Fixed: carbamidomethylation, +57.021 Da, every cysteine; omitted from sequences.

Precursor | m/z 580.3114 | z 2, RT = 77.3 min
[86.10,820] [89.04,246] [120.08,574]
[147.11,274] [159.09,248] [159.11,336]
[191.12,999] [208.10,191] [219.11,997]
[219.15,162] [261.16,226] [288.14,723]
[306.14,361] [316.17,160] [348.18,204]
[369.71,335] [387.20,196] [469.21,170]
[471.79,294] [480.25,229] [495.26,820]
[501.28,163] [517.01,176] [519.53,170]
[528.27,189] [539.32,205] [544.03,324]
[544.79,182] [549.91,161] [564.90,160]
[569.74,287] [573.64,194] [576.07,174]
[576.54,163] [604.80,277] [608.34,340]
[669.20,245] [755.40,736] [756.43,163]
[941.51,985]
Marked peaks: 147.11 y1+, 348.18 y3+, 495.26 y4+, 608.34 y5+, 755.40 y6+, 941.51 y8+, 544.79 y9++, 219.11 b2+, 306.14 b3+, 387.20 b4-H2O+, 191.12 a2+, 261.16 int(FL), 86.10 imm L/I, 120.08 imm F
Shortlist:
#1 AFSVFLFNSK | very high
Mods: none
Theoretical neutral mass: 1158.6073 Da
Precursor mass error: +0.8 ppm
Cleavages seen: 8 of 9
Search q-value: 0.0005
Residues whose order the peaks leave open: N8-S9

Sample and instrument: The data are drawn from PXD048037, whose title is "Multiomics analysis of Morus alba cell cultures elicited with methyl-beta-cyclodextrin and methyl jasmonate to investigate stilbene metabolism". The analysed material came from Morus alba. Recorded for this sample: material: suspension culture cells; extract: total protein, phenol extraction, tryptic digest. Proteins were subjected to digestion with trypsin. MS2 spectra: CID, acquired on 6550 iFunnel Q-TOF LC/MS.